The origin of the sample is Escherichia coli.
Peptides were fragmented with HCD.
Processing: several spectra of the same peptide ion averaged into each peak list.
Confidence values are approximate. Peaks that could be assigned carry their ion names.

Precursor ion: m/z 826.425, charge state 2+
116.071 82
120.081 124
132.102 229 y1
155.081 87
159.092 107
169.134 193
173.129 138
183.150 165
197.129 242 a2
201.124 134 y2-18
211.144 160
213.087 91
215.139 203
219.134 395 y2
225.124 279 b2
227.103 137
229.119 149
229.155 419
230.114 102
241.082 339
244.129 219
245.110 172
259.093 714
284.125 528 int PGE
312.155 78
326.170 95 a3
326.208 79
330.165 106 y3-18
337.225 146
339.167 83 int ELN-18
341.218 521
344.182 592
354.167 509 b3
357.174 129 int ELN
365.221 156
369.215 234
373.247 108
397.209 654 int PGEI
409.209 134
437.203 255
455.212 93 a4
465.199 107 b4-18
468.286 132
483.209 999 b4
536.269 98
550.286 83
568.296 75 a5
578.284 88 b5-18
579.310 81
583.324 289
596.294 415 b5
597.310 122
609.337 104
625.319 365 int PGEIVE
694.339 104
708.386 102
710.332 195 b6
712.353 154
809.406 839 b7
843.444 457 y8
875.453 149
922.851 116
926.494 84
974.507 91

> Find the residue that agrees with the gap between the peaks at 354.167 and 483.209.
The interval measures 129.042 and matches glutamate (E), residue mass 129.043.

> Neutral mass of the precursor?
M = (m/z − 1.00728) × 2 = 1650.835 Da.

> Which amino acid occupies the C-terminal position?
Leucine or isoleucine (L/I)

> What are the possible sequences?
#1 E(-18.01)LEELNVPGEIVESL (very high, 99%)

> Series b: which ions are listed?
b2, b3, b4, b5, b6 and b7.